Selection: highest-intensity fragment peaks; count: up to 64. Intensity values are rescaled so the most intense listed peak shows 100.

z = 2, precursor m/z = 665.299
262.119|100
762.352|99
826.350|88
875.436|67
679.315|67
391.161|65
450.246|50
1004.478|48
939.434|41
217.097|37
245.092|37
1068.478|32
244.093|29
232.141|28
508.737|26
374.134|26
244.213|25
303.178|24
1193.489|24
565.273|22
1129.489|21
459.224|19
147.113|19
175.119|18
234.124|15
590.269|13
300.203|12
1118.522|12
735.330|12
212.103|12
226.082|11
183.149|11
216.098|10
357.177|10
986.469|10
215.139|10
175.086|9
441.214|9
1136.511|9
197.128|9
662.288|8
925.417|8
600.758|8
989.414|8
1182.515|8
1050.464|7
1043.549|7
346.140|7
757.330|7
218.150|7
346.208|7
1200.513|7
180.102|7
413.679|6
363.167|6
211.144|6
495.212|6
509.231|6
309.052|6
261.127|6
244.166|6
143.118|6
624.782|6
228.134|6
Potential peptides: {"FNEIM(+15.99)NDFAGR": "almost certain, 99%"}
Modified residues: oxidation on M5
Calculated mass: 1328.5819 Da
Source protein: Uncharacterized protein (EHI_178650, C4LUS9)
Location: 110-120
Measured neutral mass: 1328.583 Da
Assignments: y1 175.119, y2 232.141, y3 303.178, y4 450.246, y5 565.273, y6 679.315, y7 826.350, y7(2+) 413.679, y8 939.434, y9 1068.478, y10 1182.515, b2 262.119, b3 391.161, y6-NH3 662.288, y7-CH4SO 762.352, y8-CH4SO 875.436, y9-CH4SO 1004.478, y9-H2O 1050.464, y10-CH4SO 1118.522, b2-NH3 245.092, b3-NH3 374.134, a2 234.124, a3 363.167, int(NE-CO) 216.098, int(NE-H2O) 226.082, int(NE) 244.093, int(IM(+15.99)) 261.127, int(NEI) 357.177

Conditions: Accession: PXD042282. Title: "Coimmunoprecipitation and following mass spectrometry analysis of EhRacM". Derived from Entamoeba histolytica HM-1:IMSS. Recorded for this sample: strain: HM-1:IMSS; material: trophozoites; genotype: empty vector (pEhEx-HA mock); treatment: DSP crosslinking; medium: BIS medium; extract: anti-HA co-immunoprecipitation eluate. The protein sample was treated with trypsin for digestion. What were the spectra measured on? Orbitrap Fusion Lumos.